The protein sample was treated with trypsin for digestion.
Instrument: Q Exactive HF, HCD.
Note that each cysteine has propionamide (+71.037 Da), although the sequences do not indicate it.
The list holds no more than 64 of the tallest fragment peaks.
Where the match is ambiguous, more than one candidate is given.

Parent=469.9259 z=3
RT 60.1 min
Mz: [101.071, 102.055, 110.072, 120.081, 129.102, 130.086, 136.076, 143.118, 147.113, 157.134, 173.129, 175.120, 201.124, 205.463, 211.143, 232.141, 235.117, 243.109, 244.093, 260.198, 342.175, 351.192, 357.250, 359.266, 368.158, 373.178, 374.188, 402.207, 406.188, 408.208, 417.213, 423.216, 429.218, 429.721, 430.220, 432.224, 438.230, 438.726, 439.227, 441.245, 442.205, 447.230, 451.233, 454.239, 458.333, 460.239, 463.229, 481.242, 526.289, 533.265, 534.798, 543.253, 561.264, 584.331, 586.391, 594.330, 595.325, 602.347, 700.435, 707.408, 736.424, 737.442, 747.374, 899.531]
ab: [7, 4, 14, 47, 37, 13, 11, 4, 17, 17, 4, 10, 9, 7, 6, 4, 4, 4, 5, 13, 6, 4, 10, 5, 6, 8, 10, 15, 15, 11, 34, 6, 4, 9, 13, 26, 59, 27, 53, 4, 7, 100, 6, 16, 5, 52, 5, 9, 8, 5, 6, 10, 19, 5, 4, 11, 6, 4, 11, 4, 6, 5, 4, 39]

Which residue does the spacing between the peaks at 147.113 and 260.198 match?
The observed gap, 113.085, agrees with the residue mass of leucine or isoleucine (L/I), 113.084.

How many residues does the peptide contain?
Peptide length = 12 residues.

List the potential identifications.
{"RTN[Deamidated]STFNQVVLK": "very likely"}

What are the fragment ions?
y1	147.113
y2	260.198
y3	359.266
y4	458.333
y5	586.391
y6	700.435
b3	373.178
b5	561.264
y1-H2O	129.102
y1-NH3	130.086
b4-H2O	442.205
b5-H2O	543.253
a5	533.265
immonium Q	101.071
immonium F	120.081

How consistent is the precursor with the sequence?
Theoretical m/z 469.9245; mass error +2.9 ppm.

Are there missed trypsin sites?
After R1; 1 in total.

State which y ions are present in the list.
y1, y2, y3, y4, y5 and y6.

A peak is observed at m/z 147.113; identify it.
The signal at m/z 147.113 corresponds to y1, namely the last residue (K), charge 1+.